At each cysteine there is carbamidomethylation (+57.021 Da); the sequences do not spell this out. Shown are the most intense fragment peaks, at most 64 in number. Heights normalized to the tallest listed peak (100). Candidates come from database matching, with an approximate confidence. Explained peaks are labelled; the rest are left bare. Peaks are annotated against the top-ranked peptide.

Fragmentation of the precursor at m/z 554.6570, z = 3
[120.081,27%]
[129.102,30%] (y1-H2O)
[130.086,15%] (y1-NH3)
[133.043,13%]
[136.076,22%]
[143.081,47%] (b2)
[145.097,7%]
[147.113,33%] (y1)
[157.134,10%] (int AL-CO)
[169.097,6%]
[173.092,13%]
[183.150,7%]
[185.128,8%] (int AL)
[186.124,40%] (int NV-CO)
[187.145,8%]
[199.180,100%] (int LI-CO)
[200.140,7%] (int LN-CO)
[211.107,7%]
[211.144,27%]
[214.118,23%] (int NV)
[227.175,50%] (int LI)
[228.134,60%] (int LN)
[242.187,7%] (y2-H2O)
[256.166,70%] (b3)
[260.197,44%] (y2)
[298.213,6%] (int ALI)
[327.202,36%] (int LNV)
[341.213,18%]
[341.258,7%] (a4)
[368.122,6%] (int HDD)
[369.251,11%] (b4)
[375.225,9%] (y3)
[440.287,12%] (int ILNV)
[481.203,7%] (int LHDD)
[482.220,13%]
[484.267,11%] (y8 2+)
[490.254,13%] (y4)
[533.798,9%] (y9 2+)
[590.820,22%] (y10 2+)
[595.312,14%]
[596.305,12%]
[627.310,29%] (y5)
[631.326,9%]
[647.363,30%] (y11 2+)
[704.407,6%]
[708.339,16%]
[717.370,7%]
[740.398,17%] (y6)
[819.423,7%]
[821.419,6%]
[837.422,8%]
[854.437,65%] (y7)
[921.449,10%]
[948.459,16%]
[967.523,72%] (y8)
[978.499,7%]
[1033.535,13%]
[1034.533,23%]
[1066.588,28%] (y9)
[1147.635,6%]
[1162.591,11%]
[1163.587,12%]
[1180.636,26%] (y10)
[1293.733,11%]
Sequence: AALILNVINLHDDLK [secure, 99%]
Calculated mass: 1660.9512 Da | Mass error: -1.2 ppm | Matched intensity: 73% | Cleavages seen: 13 of 14 | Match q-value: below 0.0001

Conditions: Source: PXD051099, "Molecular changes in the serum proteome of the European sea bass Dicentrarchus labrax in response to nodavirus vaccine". Source species: Dicentrarchus labrax. The study characterises the serum proteome of European sea bass by shotgun proteomics and compares serum from fish vaccinated against red-spotted grouper nervous necrosis nodavirus (RGNNV) with serum from unvaccinated fish. The peptides come from proteins digested with trypsin. Data acquired on Orbitrap Exploris 480.